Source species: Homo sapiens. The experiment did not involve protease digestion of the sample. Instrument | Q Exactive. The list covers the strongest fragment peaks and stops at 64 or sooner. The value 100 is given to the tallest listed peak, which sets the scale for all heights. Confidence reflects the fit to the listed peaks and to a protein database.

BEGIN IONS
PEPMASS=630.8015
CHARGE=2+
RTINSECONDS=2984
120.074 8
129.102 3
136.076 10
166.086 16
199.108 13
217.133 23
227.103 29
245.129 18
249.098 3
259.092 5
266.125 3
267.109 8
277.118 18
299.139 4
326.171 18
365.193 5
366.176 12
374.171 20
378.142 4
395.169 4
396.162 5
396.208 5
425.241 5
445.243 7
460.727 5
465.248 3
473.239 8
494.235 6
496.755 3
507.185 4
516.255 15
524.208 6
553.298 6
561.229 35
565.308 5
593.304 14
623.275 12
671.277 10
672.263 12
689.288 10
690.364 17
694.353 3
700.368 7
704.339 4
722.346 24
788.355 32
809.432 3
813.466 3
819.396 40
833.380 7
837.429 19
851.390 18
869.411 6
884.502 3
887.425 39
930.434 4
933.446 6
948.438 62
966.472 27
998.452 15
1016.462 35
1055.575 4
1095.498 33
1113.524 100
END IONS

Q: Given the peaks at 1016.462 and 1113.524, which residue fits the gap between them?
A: The gap equals 97.062 and corresponds to proline (P), which has a residue mass of 97.053.

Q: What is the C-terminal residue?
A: Phenylalanine (F)

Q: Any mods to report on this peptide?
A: No, none to report.

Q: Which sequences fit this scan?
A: FPEVVQHEEF (0.99)

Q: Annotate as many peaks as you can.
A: 1113.524 [y9] | 887.425 [y7] | 1016.462 [y8] | 561.229 [y4] | 788.355 [y6] | 227.103 [int PE] | 966.472 [b8] | 217.133 [a2] | 374.171 [b3] | 837.429 [b7] | 326.171 [int PEV] | 245.129 [b2] | 277.118 [y2-H2O] | 166.086 [y1] | 998.452 [y8-H2O] | 199.108 [int PE-CO] | 672.263 [y5-NH3] | 689.288 [y5] | 671.277 [y5-H2O] | 267.109 [int HE] | 473.239 [b4] | 700.368 [b6] | 445.243 [a4] | 869.411 [y7-H2O] | 524.208 [int QHEE] | 494.235 [int VQHE] | 553.298 [int PEVVQ] | 365.193 [int VQH] | 259.092 [int EE] | 425.241 [int PEVV] | 395.169 [int QHE] | 809.432 [a7] | 249.098 [int HE-H2O] | 266.125 [int QH]